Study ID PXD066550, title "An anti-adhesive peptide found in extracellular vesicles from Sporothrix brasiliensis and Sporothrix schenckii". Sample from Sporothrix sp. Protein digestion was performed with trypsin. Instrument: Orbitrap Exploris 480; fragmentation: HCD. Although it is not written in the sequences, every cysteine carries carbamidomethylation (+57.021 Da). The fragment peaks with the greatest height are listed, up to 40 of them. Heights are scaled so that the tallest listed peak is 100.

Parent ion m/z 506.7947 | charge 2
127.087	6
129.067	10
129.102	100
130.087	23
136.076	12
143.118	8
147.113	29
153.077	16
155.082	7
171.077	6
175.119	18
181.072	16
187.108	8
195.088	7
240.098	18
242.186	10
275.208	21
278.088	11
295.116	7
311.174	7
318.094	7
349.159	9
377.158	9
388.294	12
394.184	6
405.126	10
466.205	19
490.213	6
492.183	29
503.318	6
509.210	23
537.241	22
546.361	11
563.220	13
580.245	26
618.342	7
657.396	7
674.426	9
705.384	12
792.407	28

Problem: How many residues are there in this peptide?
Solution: Length: 9 residues.

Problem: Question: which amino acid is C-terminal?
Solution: It is lysine (K).

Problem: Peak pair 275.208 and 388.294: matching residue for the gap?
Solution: Spacing 113.086 -> leucine or isoleucine (L/I), residue mass 113.084.

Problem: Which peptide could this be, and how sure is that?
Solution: (-17.03)-QQVQGTLKK 99%

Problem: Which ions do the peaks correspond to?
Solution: 129.102 y1-H2O, 130.087 y1-NH3, 147.113 y1, 240.098 b2, 275.208 y2, 311.174 a3, 388.294 y3, 546.361 y5, 657.396 y6-NH3, 674.426 y6

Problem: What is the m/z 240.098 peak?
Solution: m/z 240.098 is labelled b2, which refers to the first 2 residues (QQ), charge 1+.

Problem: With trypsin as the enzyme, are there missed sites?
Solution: n = 1; after K8.